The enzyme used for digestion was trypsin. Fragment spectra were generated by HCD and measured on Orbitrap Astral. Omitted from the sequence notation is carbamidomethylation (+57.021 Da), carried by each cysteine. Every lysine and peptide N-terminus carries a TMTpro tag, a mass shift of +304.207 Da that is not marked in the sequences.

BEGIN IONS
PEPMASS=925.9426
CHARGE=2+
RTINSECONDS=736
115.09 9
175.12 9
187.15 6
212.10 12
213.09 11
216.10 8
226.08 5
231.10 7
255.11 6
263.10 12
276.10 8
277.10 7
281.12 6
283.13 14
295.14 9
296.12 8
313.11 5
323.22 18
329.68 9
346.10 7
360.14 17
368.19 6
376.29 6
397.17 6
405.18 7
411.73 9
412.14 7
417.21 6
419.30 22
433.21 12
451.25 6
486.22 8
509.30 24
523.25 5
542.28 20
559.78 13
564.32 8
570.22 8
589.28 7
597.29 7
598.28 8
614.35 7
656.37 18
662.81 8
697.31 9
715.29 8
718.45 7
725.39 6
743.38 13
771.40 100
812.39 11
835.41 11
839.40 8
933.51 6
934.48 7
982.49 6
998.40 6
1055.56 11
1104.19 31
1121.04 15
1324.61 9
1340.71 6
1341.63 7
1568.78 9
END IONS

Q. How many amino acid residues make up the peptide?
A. Peptide length = 13 residues.

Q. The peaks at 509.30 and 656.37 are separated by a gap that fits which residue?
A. Taking the difference yields 147.07, in agreement with phenylalanine (F), residue mass 147.07.

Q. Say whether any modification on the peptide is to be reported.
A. No modification to report.

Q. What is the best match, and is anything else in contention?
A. GFFDPNTEENLTY
Match confidence: 0.99
Alternatives: nothing close

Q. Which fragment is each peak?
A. 771.40 b4, 509.30 b2, 656.37 b3, 360.14 int TEE, 283.13 y2, 1324.61 b9-NH3, 1568.78 b11, 486.22 int EENL, 1341.63 b9, 982.49 b6

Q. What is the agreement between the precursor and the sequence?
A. Computed m/z 925.9420, giving +0.6 ppm error.

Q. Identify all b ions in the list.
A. b2, b3, b4, b6, b9 and b11.

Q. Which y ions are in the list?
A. y2.